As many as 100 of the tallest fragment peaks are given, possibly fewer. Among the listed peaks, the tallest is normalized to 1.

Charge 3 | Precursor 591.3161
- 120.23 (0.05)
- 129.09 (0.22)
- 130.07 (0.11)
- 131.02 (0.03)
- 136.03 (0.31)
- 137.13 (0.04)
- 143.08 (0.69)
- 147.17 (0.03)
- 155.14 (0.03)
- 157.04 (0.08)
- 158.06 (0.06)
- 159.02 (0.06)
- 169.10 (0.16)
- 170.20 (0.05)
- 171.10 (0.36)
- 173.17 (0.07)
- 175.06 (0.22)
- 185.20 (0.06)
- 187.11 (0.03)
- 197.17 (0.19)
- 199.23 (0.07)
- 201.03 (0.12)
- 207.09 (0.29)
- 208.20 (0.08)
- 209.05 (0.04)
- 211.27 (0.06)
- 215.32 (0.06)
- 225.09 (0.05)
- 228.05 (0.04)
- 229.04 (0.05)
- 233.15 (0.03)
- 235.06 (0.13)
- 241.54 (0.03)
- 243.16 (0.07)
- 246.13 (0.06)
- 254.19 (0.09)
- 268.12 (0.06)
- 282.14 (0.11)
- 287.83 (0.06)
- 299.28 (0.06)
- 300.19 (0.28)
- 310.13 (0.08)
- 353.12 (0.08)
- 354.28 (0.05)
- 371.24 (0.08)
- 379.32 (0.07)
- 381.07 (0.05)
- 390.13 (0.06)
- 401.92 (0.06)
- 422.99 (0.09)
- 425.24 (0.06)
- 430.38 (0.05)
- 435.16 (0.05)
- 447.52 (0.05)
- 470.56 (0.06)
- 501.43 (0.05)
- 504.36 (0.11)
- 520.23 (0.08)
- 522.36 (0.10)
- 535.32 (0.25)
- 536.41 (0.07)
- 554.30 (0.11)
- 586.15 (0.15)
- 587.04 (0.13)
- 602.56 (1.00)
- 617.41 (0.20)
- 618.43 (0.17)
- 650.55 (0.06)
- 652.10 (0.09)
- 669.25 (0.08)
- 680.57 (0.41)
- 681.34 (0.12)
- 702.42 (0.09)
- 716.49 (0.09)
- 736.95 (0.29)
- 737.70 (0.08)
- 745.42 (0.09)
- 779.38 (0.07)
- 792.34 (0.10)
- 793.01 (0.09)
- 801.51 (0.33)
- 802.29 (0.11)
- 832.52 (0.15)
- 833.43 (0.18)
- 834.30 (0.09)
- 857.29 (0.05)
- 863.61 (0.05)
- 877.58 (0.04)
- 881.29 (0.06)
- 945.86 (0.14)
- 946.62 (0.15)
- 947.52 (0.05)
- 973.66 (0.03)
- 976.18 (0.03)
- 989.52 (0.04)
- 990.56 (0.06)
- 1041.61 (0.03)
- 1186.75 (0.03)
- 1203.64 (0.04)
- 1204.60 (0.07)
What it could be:
1. AVELGVPVLDEDGFRR	0.99
Modifications: none; Monoisotopic mass: 1770.9264 Da; Precursor mass error: +0.0 ppm; Bonds covered: 9 of 15; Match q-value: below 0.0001; Protein match: DNA ligase A (ligA, A0QUW7); Position in protein: 674-689; Protein's organism: Mycolicibacterium smegmatis; Neutral mass: 1770.926 Da
Peak annotations:
* 602.56 = y10++
* 143.08 = a2
* 680.57 = y12++
* 171.10 = b2
* 801.51 = y14++
* 736.95 = y13++
* 300.19 = b3
* 535.32 = y4
* 175.06 = y1
* 282.14 = b3-H2O
* 504.36 = y8++
* 652.10 = y11++
* 779.38 = y6
* 536.41 = y4 iso1
* 1203.64 = y10

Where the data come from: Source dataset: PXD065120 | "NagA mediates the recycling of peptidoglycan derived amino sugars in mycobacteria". Organism of origin: Mycolicibacterium smegmatis. Conditions of this sample: material: whole cells; medium: Middlebrook 7H9; time: mid-exponential phase (OD600 0.8); genotype: nagA deletion mutant. The peptides come from proteins digested with trypsin. Instrument = Orbitrap Fusion. Fragment masses are of low resolution, good to about 0.5 m/z.